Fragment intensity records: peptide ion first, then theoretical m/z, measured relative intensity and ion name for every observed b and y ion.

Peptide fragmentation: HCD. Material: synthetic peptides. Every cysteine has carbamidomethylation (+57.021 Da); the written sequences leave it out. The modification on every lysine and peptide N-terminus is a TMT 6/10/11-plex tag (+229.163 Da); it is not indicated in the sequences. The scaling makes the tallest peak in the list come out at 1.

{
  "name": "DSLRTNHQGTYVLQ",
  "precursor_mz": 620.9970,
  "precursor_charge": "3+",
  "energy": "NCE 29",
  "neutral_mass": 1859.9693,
  "mz_values": [147.0764, 260.1605, 345.1971, 527.2856, 591.3149, 619.8256, 670.3494, 751.8811, 801.4153, 857.9573],
  "intensity_values": [0.54, 0.26, 0.11, 0.10, 0.08, 0.08, 0.34, 1.00, 0.77, 0.23],
  "assignment": ["y1", "y2", "b1", "b7 2+", "b8 2+", "b9 2+", "b10 2+", "b11 2+", "b12 2+", "b13 2+"]
}

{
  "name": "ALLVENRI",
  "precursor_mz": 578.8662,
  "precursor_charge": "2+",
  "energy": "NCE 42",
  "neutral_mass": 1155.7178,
  "mz_values": [132.1019, 288.2030, 301.2073, 402.2459, 414.2914, 513.3189, 527.3754, 531.2885, 626.4438, 630.3569, 743.4410, 755.4865, 856.5251, 869.5294],
  "intensity_values": [0.02, 0.05, 0.47, 0.43, 0.63, 0.09, 1.00, 0.04, 0.48, 0.16, 0.19, 0.31, 0.10, 0.11],
  "assignment": ["y1", "y2", "b1", "y3", "b2", "b7 2+", "b3", "y4", "b4", "y5", "y6", "b5", "y7", "b6"]
}

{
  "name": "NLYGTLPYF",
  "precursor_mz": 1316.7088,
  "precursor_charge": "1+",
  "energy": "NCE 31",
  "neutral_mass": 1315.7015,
  "mz_values": [344.2131, 426.2024, 457.2972, 539.2864, 620.3605, 677.3820, 778.4297, 891.5137, 988.5665, 1151.6299],
  "intensity_values": [0.18, 0.06, 0.29, 0.02, 0.30, 0.28, 1.00, 0.55, 0.01, 0.05],
  "assignment": ["b1", "y3", "b2", "y4", "b3", "b4", "b5", "b6", "b7", "b8"]
}

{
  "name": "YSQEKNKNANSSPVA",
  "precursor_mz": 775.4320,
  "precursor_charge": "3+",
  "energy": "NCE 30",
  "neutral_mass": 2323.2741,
  "mz_values": [189.1234, 286.1761, 373.2082, 393.2336, 783.4664, 794.4646, 840.4879, 876.0064, 933.0278, 976.5439, 1020.0599],
  "intensity_values": [0.10, 1.00, 0.14, 0.22, 0.12, 0.12, 0.12, 0.10, 0.27, 0.20, 0.65],
  "assignment": ["y2", "y3", "y4", "b1", "b7 2+", "y11 2+", "b8 2+", "b9 2+", "b10 2+", "b11 2+", "b12 2+"]
}

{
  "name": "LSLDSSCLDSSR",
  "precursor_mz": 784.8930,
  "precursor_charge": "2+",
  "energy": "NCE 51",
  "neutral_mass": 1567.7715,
  "mz_values": [175.1190, 262.1510, 343.2543, 349.1830, 430.2863, 464.2100, 543.3704, 658.3973, 737.3246, 745.4293, 832.4614, 911.3887],
  "intensity_values": [1.00, 0.16, 0.53, 0.76, 0.51, 0.06, 0.17, 0.66, 0.01, 0.13, 0.05, 0.04],
  "assignment": ["y1", "y2", "b1", "y3", "b2", "y4", "b3", "b4", "y6", "b5", "b6", "y8"]
}

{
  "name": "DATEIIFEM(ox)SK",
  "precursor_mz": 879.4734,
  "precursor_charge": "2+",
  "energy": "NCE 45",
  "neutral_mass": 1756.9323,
  "mz_values": [345.1971, 376.2757, 416.2343, 463.3078, 500.2728, 517.2819, 646.3245, 759.4086, 872.4927, 1019.5611, 1148.6036],
  "intensity_values": [0.57, 0.31, 0.29, 0.18, 0.02, 0.31, 1.00, 0.39, 0.17, 0.05, 0.01],
  "assignment": ["b1", "y1", "b2", "y2", "y6 2+", "b3", "b4", "b5", "b6", "b7", "b8"]
}

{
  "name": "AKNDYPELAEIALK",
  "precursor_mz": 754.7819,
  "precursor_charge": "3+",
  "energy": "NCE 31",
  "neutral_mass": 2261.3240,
  "mz_values": [301.2073, 329.7362, 376.2757, 386.7577, 444.2712, 489.3598, 525.8029, 560.3969, 574.3292, 606.8737, 638.8505, 673.4810, 695.3926, 730.9111, 795.4324, 802.5236, 851.9744, 873.5607, 887.4930, 944.0350, 981.5692, 986.6448, 1050.5984, 1115.6874, 1212.7401, 1276.6937, 1375.8035, 1389.7778, 1460.8149, 1589.8575],
  "intensity_values": [0.01, 0.01, 0.27, 0.02, 1.00, 0.29, 0.33, 0.50, 0.07, 0.04, 0.45, 0.25, 0.41, 0.39, 0.67, 0.20, 0.24, 0.20, 0.25, 0.04, 0.01, 0.07, 0.09, 0.03, 0.09, 0.02, 0.10, 0.01, 0.01, 0.01],
  "assignment": ["b1", "b2 2+", "y1", "b3 2+", "b4 2+", "y2", "b5 2+", "y3", "b6 2+", "y9 2+", "b7 2+", "y4", "b8 2+", "b9 2+", "b10 2+", "y5", "b11 2+", "y6", "b12 2+", "b13 2+", "y13 2+", "y7", "b5", "y8", "y9", "b7", "y10", "b8", "b9", "b10"]
}

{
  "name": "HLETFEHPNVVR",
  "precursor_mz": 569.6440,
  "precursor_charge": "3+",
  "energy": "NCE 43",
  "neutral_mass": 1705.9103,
  "mz_values": [175.1190, 184.1182, 240.6602, 274.1874, 292.6794, 305.1815, 355.7054, 361.2088, 367.2291, 373.2558, 480.3132, 487.2987, 493.7609, 562.2903, 584.3515, 609.3558, 710.4034, 721.4104, 850.4530, 857.4719, 986.5145, 997.5214, 1098.5691, 1227.6117, 1340.6957],
  "intensity_values": [0.34, 0.01, 0.03, 0.07, 0.04, 0.15, 0.09, 0.03, 0.66, 0.07, 0.25, 0.16, 0.01, 0.03, 1.00, 0.35, 0.25, 0.14, 0.05, 0.10, 0.13, 0.03, 0.02, 0.02, 0.02],
  "assignment": ["y1", "b1 2+", "b2 2+", "y2", "y5 2+", "b3 2+", "b4 2+", "y6 2+", "b1", "y3", "b2", "y4", "b6 2+", "b7 2+", "y5", "b3", "b4", "y6", "y7", "b5", "b6", "y8", "y9", "y10", "y11"]
}

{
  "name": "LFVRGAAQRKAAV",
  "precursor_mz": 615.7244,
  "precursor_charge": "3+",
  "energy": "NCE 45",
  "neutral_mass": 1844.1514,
  "mz_values": [118.0863, 343.2543, 373.2498, 401.7605, 451.2927, 472.7976, 490.3227, 550.8405, 589.3911, 614.8774, 617.4184, 628.8911, 745.4922, 751.9595, 873.5508, 944.5879, 1072.6465, 1100.6737],
  "intensity_values": [0.05, 1.00, 0.17, 0.06, 0.07, 0.08, 0.86, 0.16, 0.32, 0.30, 0.30, 0.14, 0.14, 0.22, 0.09, 0.10, 0.17, 0.22],
  "assignment": ["y1", "b1", "b4 2+", "b5 2+", "y6 2+", "b7 2+", "b2", "y9 2+", "b3", "b9 2+", "y4", "y10 2+", "b4", "y12 2+", "b6", "b7", "b8", "y9"]
}

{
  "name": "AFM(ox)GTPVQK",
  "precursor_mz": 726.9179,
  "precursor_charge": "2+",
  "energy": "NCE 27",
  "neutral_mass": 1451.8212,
  "mz_values": [301.2073, 376.2757, 448.2757, 504.3343, 576.8179, 595.3112, 652.3326, 700.4555, 753.3802, 858.5247, 949.5015, 1005.5601, 1077.5601],
  "intensity_values": [0.47, 0.50, 0.30, 0.26, 0.08, 0.16, 0.09, 1.00, 0.59, 0.22, 0.13, 0.12, 0.13],
  "assignment": ["b1", "y1", "b2", "y2", "y8 2+", "b3", "b4", "y4", "b5", "y6", "b7", "y7", "b8"]
}

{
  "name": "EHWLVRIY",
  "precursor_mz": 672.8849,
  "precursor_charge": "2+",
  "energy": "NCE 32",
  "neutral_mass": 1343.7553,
  "mz_values": [182.0812, 359.2128, 398.2212, 447.7554, 496.2717, 525.8060, 550.3348, 582.3480, 682.3510, 795.4351, 849.4981, 894.5035, 986.5571],
  "intensity_values": [0.20, 0.46, 0.19, 0.11, 0.40, 1.00, 0.15, 0.68, 0.32, 0.32, 0.41, 0.26, 0.68],
  "assignment": ["y1", "b1", "b4 2+", "b5 2+", "b2", "b6 2+", "y4", "b7 2+", "b3", "b4", "y6", "b5", "y7"]
}

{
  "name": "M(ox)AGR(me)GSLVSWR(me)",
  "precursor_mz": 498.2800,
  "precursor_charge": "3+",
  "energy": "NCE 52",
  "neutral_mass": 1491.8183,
  "mz_values": [189.1346, 375.2139, 377.2056, 448.2427, 462.2459, 494.7880, 505.2642, 523.2987, 558.8173, 561.3143, 674.3984, 761.4304, 818.4519, 819.4344],
  "intensity_values": [1.00, 0.11, 0.03, 0.02, 0.31, 0.03, 0.03, 0.02, 0.10, 0.26, 0.13, 0.09, 0.25, 0.10],
  "assignment": ["y1", "y2", "b1", "b2", "y3", "y8 2+", "b3", "y9 2+", "y10 2+", "y4", "y5", "y6", "y7", "b6"]
}